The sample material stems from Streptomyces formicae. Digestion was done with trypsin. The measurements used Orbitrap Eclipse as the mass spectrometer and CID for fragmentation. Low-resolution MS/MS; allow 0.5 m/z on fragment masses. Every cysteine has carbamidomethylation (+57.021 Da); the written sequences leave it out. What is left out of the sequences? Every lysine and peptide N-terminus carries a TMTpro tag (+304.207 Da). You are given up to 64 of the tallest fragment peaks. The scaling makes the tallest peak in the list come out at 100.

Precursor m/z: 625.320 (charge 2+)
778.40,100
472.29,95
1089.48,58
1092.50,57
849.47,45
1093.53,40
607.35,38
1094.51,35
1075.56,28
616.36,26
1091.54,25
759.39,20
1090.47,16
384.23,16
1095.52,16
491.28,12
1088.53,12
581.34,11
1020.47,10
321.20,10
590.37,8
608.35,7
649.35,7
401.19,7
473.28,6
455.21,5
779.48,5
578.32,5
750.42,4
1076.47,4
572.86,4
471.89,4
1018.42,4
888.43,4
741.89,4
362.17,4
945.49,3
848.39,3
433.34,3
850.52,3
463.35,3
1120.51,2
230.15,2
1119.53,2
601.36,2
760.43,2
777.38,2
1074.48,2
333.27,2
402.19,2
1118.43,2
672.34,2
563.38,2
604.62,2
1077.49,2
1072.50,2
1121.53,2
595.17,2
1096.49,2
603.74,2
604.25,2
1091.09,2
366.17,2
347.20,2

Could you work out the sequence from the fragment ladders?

Neutral mass 1248.625 Da (precursor m/z 625.320, 2+).

Reading from the C-terminal end, the y series starts at water plus a proton (19.018):
y 401.19: +382.17 = residues left unassigned
y 472.29: +71.10 = A
y 601.36: +129.07 = E
y 672.34: +70.98 = A
y 759.39: +87.05 = S
y 888.43: +129.04 = E
What is left from the last y ion to MH+: 361.20 = G with the terminal +304.21

Here is the b series, read from the N-terminus and starting from a proton (1.007):
b1 362.17: +361.16 = G with the terminal +304.21
b2 491.28: +129.11 = E
b3 578.32: +87.04 = S
b4 649.35: +71.03 = A
b5 778.40: +129.05 = E
b6 849.47: +71.07 = A
b8 1075.56: +226.09 = a gap consistent with E + P, or L/I + L/I
Step from the last b ion to MH+ less water: 156.06 = R

Reading, N- to C-terminus: GESAEA[226.09 Da]R (unresolved stretches are given as masses).

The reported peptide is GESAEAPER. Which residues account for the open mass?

226.09: PE, 226.095 by calculation
Total: 1248.627 Da calculated, 1248.625 Da from the precursor.

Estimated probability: 0.99
Fragment annotation: b5 at 778.40, y4 at 472.29, b6 at 849.47, b8 at 1075.56, p-H2O²⁺ at 616.36, y7 at 759.39, y3-NH3 at 384.23, b2 at 491.28, b4 at 649.35, y3 at 401.19, y4-NH3 at 455.21, b5+i at 779.48, b3 at 578.32, a5 at 750.42, b8+i at 1076.47, y8 at 888.43, b1 at 362.17, b6+i at 850.52, a2 at 463.35, y5 at 601.36, y3+i at 402.19, y6 at 672.34